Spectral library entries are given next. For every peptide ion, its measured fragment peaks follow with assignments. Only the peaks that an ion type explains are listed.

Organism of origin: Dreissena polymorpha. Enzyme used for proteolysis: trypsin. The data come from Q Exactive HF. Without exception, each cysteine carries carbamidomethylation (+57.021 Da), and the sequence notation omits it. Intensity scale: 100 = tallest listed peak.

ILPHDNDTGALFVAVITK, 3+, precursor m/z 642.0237
143.118|14 = int(VA-CO)
147.113|42 = y1
171.113|30 = int(VA)
199.180|64 = a2
207.124|13 = int(PH-CO)
215.140|15 = int(IT)
219.149|38 = int(FV-CO)
227.176|28 = b2
230.150|24 = y2-H2O
233.164|31 = int(LF-CO)
235.119|38 = int(PH)
247.143|28 = int(FV)
248.161|91 = y2
261.159|23 = int(LF)
270.181|40 = int(VAV)
284.198|17 = int(AVI)
318.181|63 = int(FVA)
350.147|21 = int(PHD)
360.229|6 = int(LFV)
361.244|64 = y3
385.242|9 = int(AVIT)
417.249|31 = int(FVAV)
431.265|21 = int(ALFV)
460.313|33 = y4
464.186|10 = int(PHDN)
482.163|6 = int(HDND)
531.350|96 = y5
579.215|39 = int(PHDND)
630.419|99 = y6
680.263|7 = int(PHDNDT)
777.487|93 = y7
805.379|11 = b7
890.573|17 = y8
945.447|12 = b9-H2O
963.456|46 = b9
1006.495|27 = a10
1017.456|6 = b10-NH3
1034.490|100 = b10
1147.569|28 = b11
Match probability: 0.99

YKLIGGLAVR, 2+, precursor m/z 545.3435
84.081|34 = imm(K-NH3)
86.097|59 = imm(L/I)
112.087|3 = imm(R-NH3)
136.076|40 = imm(Y)
158.092|6 = y1-NH3
175.119|37 = y1
228.134|3 = int(IGG)
257.160|4 = y2-NH3
275.139|10 = b2-NH3
284.196|5 = int(LIG)
292.165|27 = b2
299.171|3 = int(GGLA)
387.238|9 = b3-H2O
405.251|21 = b3
463.809|7 = y9^2
515.328|6 = y5
572.352|59 = y6
685.436|63 = y7
798.520|100 = y8
Match probability: 0.99

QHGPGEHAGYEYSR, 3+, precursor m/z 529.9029
110.072|100 = imm(H)
127.086|4 = int(GP-CO)
136.075|16 = imm(Y)
155.081|8 = int(GP)
158.093|4 = y1-NH3
175.119|21 = y1
209.103|8 = int(HA)
248.115|27 = b2-H2O
249.098|45 = b2-NH3
266.124|3 = b2
284.124|9 = int(PGE)
305.135|3 = b3-H2O
306.120|14 = b3-NH3
341.146|4 = int(GPGE)
349.162|12 = int(HGPG)
363.159|21 = b7-H2O^2
363.653|16 = b7-NH3^2
425.214|18 = y3
460.195|8 = b5-NH3
491.724|14 = y8^2
523.903|3 = precursor-H2O^3
524.239|4 = precursor-H2O^3 iso1
554.257|11 = y4
588.251|17 = b6-H2O
589.239|17 = b6-NH3
606.264|4 = b6
633.282|3 = y11^2
661.792|16 = y12^2
717.319|12 = y5
774.341|70 = y6
845.379|58 = y7
982.435|11 = y8
1168.510|3 = y10
Match probability: 0.99

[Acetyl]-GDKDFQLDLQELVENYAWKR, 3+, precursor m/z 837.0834
175.119|33 = y1
185.164|5 = int(LV-CO)
201.123|15 = int(LD-CO)
213.159|4 = int(LV)
229.117|23 = int(LD)
240.099|5 = int(QE-H2O)
242.151|21 = int(QL)
244.130|5 = int(DK)
258.108|16 = int(QE)
303.213|15 = y2
325.150|6 = b3-H2O
343.160|4 = b3
357.176|13 = int(QLD)
371.191|13 = int(LQE)
440.180|13 = b4-H2O
458.185|36 = b4
481.218|6 = b8^2
486.219|6 = int(DLQE)
489.291|16 = y3
504.246|4 = int(DFQL)
560.333|27 = y4
666.314|16 = b11^2
709.372|4 = y11-H2O^2
716.291|11 = b6-NH3
723.389|25 = y5
733.314|28 = b6
820.401|10 = y6-NH3
846.396|14 = b7
944.410|12 = b8-NH3
948.468|12 = y7-H2O
949.459|13 = y7-NH3
961.428|76 = b8
966.481|100 = y7
1048.519|12 = y8-NH3
1056.502|11 = b9-H2O
1057.483|4 = b9-NH3
1065.549|84 = y8
1074.503|20 = b9
1178.631|50 = y9
1202.570|6 = b10
1289.658|4 = y10-H2O
1290.649|5 = y10-NH3
1307.673|43 = y10
1331.597|20 = b11
1418.701|11 = y11-NH3
1435.721|15 = y11
Match probability: 0.99